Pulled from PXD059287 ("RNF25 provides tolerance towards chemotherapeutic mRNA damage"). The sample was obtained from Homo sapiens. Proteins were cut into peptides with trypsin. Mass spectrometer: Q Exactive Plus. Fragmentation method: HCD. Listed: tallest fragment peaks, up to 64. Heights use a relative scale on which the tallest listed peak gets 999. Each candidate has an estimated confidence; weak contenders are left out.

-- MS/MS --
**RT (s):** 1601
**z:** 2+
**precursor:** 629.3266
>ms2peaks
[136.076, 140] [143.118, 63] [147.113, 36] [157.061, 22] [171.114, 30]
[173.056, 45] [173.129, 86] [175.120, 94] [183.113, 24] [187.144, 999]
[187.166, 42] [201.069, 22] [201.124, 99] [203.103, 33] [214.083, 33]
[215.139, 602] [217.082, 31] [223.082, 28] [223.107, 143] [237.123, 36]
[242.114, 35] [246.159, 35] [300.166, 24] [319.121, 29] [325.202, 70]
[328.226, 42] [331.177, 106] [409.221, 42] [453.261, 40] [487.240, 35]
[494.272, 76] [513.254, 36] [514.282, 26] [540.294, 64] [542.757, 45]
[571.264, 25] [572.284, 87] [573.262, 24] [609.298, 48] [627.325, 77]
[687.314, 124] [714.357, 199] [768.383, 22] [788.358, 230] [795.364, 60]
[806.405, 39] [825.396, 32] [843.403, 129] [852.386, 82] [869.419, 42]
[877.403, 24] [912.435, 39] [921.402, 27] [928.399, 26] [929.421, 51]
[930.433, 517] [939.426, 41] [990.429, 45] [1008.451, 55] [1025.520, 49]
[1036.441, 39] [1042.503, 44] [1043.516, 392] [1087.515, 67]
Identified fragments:
325.20 → y3 +SSK[+4.0251]
453.26 → y4 +Q
540.29 → y5 +S
627.33 → y6 +S
714.36 → y7 +S
843.40 → y8 +E
930.43 → y9 +S
1043.52 → y10 +L
215.14 → b2 +TL
328.23 → b3 +L
825.40 → y8-H2O
513.25 → y10-H2O^2
187.14 → a2
173.13 → internal LS-CO
183.11 → internal LS-H2O
201.12 → internal LS
217.08 → internal SE
Best hit: TLLSESSSQSSK[+4.0251] (99%)
Modified residues: a SILAC label on K12
Elemental formula: C50H84[2H]4N14O23
Precursor mass error: -0.9 ppm
Share of listed intensity explained: 58%
Protein match: Ubiquitin carboxyl-terminal hydrolase 24 (USP24, Q9UPU5)
Location: 1129-1140
Species: Homo sapiens
Precursor neutral mass: 1256.639 Da